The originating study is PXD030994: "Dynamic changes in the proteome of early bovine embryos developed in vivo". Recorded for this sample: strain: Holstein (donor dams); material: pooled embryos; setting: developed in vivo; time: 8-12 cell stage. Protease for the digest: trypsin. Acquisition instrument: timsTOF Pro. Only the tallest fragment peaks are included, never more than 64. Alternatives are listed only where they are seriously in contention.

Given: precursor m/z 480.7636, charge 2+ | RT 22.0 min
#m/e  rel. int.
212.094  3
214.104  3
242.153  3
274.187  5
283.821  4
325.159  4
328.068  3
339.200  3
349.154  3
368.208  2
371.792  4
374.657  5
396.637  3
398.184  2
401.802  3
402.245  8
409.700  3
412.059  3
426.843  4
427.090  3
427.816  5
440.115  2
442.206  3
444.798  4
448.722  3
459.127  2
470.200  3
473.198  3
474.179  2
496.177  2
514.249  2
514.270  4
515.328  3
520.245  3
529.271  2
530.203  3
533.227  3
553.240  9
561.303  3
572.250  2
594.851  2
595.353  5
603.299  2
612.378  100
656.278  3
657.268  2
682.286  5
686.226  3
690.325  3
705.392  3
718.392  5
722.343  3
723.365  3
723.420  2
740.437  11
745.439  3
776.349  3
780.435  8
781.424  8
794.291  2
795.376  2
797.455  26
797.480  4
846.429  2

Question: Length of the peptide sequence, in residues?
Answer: The peptide is 8 residues long.

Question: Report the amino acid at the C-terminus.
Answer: Arginine [R].

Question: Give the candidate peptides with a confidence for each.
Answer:
1. YGQPIQVR (very high, 99%)

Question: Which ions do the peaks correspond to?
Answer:
612.38,y5
797.46,y7
740.44,y6
780.44,y7-NH3
402.25,y3
595.35,y5-NH3
274.19,y2
515.33,y4
349.15,b3
339.20,int. QPI
723.42,y6-NH3

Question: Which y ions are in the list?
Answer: y2, y3, y4, y5, y6 and y7.

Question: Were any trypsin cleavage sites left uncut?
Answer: No site was missed.

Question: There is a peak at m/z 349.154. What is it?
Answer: m/z 349.154 represents b3, namely the first 3 residues (YGQ), charge 1+.

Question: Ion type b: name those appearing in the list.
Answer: b3.